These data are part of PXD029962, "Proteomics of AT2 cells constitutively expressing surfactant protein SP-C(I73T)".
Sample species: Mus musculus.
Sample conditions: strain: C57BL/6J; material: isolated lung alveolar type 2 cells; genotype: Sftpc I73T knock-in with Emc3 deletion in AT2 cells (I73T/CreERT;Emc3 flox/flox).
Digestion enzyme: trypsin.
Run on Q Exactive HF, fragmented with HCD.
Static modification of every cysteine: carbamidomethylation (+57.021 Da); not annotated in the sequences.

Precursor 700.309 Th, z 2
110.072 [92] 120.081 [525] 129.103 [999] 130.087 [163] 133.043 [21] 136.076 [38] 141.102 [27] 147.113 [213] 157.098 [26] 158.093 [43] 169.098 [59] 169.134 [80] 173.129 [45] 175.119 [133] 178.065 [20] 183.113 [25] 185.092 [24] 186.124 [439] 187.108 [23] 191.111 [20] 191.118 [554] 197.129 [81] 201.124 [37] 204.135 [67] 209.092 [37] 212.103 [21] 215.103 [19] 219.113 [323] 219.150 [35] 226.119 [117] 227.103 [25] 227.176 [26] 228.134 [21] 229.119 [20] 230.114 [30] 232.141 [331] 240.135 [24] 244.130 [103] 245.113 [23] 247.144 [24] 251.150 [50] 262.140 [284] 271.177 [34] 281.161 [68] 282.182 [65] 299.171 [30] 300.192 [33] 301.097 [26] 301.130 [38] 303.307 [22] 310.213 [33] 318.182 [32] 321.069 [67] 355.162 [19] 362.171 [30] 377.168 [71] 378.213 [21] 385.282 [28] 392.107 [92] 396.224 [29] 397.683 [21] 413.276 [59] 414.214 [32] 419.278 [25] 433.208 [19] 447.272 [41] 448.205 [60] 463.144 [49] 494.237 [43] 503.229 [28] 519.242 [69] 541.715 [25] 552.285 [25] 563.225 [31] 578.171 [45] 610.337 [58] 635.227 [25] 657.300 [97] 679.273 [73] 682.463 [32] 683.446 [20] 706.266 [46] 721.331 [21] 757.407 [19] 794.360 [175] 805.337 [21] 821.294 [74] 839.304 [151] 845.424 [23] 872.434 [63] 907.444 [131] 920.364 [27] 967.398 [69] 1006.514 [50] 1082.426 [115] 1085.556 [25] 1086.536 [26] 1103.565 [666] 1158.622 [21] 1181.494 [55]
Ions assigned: 147.113 [y1 +K] | 262.140 [y2 +D] | 377.168 [y3 +D] | 448.205 [y4 +A] | 519.242 [y5 +A] | 679.273 [y6 +C] | 839.304 [y7 +C] | 967.398 [y8 +K] | 1082.426 [y9 +D] | 541.715 [y9++] | 1181.494 [y10 +V] | 219.113 [b2 +AF] | 318.182 [b3 +V] | 433.208 [b4 +D] | 721.331 [b6 +KC] | 129.103 [y1-H2O] | 130.087 [y1-NH3] | 244.130 [y2-H2O] | 245.113 [y2-NH3] | 821.294 [y7-H2O] | 191.118 [a2] | 362.171 [internal FVD] | 392.107 [internal CCA] | 463.144 [internal CCAA] | 503.229 [internal VDKC] | 120.081 [Imm-F] | 133.043 [Imm-C(cam)]
Hits:
- AFVDKCCAADDK, probability 99%
Molecular formula: C57H90N16O21S2
Calculated monoisotopic mass: 1398.5908 Da
Explained intensity: 49%
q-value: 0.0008
From protein: Albumin (ALB, P02769)
Taxon: Bos taurus
Precursor neutral mass: 1398.603 Da
Termini: one end was not made by the enzyme
Order taken from the database: A1-F2